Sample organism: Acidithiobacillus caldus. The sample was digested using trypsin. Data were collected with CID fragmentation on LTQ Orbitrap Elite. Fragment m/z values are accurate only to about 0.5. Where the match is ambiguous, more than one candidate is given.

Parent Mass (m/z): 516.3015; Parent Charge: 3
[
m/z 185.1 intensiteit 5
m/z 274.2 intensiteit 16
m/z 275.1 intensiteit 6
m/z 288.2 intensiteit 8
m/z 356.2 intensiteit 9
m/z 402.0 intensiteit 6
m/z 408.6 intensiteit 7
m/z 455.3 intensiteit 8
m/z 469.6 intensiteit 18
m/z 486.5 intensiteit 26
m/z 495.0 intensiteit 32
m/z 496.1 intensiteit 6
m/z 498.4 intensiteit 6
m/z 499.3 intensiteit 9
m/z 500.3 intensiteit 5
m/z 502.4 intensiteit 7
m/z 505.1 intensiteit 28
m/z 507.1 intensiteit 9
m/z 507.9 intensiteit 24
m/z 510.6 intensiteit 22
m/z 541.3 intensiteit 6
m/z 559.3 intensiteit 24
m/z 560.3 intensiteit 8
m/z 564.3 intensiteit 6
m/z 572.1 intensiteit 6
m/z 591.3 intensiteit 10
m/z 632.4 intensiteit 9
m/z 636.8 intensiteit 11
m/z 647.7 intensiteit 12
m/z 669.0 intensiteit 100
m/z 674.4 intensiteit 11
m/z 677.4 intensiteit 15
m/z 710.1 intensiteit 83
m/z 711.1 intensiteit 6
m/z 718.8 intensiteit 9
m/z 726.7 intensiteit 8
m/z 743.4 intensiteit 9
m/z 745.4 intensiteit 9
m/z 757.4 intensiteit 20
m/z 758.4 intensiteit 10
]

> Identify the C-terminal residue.
Residue: lysine (K).

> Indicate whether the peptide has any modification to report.
No, nothing to report.

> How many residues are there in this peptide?
14 residues long.

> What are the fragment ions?
y7(2+)	402.0
b9(2+)	495.0
y9(2+)	507.9
precursor-H2O(3+)	510.6
y5-H2O	541.3
y5	559.3
y5 13C	560.3
y11(2+)	572.1
b6	632.4
y12(2+)	636.8
y6	674.4
y13(2+)	710.1
b7	745.4

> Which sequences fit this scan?
KFEAGVIKDPITTK
Assignment confidence: confident
Alternative assignments: none in contention

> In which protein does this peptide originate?
Inosine-5'-monophosphate dehydrogenase (guaB, A0A1E7YKA4), residues 87 to 100.